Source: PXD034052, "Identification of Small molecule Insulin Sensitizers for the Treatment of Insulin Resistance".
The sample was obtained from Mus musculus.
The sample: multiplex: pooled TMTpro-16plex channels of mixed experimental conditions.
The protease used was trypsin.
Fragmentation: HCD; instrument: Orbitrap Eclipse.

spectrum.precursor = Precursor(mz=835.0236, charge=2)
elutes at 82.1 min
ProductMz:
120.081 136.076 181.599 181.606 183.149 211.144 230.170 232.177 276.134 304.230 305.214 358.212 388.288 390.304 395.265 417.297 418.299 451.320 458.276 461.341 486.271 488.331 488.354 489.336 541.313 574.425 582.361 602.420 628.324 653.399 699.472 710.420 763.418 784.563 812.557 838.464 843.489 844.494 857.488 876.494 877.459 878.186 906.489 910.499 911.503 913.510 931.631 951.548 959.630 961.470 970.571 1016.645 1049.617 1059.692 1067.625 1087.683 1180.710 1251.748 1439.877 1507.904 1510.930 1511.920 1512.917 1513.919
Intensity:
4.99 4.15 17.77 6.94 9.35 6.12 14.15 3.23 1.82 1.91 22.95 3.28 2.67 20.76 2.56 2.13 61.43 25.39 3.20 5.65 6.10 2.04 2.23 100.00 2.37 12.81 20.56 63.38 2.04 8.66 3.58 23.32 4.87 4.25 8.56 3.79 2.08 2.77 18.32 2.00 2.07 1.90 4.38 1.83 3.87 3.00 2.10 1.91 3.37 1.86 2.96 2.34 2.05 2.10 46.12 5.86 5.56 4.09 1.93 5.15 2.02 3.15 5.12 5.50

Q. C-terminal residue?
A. It is lysine (K).

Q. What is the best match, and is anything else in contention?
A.
#1 (+304.21)-LALPLFGAMK(+304.21): very high

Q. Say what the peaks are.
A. y1 at 451.32, y2 at 582.36, y3 at 653.40, y4 at 710.42, y5 at 857.49, y6 at 970.57, y7 at 1067.63, y8 at 1180.71, y9 at 1251.75, b1 at 418.30, b2 at 489.34, b3 at 602.42, b4 at 699.47, b5 at 812.56, b6 at 959.63, b7 at 1016.65, b8 at 1087.68, a1 at 390.30, a2 at 461.34, a3 at 574.43, a5 at 784.56, a6 at 931.63, a8 at 1059.69, int. LP-CO at 183.15, int. LP at 211.14, int. FGA at 276.13, int. PLF at 358.21, int. ALPL at 395.27, int. PLFGA at 486.27, immonium F at 120.08, whole tag at 305.21